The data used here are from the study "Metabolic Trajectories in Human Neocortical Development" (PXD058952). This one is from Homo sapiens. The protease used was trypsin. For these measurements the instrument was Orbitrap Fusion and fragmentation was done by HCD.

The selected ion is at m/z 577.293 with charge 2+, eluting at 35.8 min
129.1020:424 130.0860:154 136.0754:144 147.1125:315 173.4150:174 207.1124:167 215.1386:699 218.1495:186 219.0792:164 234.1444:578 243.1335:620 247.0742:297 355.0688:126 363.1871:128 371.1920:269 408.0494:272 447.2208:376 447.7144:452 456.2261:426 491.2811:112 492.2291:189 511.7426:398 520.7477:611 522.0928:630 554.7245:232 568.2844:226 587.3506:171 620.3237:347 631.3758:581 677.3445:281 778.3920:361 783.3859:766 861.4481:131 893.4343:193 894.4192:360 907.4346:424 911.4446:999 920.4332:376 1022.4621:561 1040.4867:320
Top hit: LEQYKEESK
Match confidence: 0.99
Mods: none; Molecular formula: C50H80N12O19; Calculated monoisotopic mass: 1152.5663 Da; Share of listed intensity explained: 66%; Bond coverage: 8 of 8; Protein's organism: Homo sapiens; Neutral mass: 1152.571 Da; Residues the ladder does not order: none
Assignments: 129.1020 is y(1)-H2O, 130.0860 is y(1)-NH3, 136.0754 is immonium Y, 147.1125 is y(1), 215.1386 is a(2), 234.1444 is y(2), 243.1335 is b(2), 363.1871 is y(3), 371.1920 is b(3), 447.2208 is y(7)-H2O^2, 447.7144 is y(7)-NH3^2, 456.2261 is y(7)^2, 492.2291 is y(4), 511.7426 is y(8)-H2O^2, 520.7477 is y(8)^2, 568.2844 is parent-H2O^2, 620.3237 is y(5), 783.3859 is y(6), 893.4343 is y(7)-H2O, 894.4192 is y(7)-NH3, 911.4446 is y(7), 920.4332 is b(7), 1040.4867 is y(8)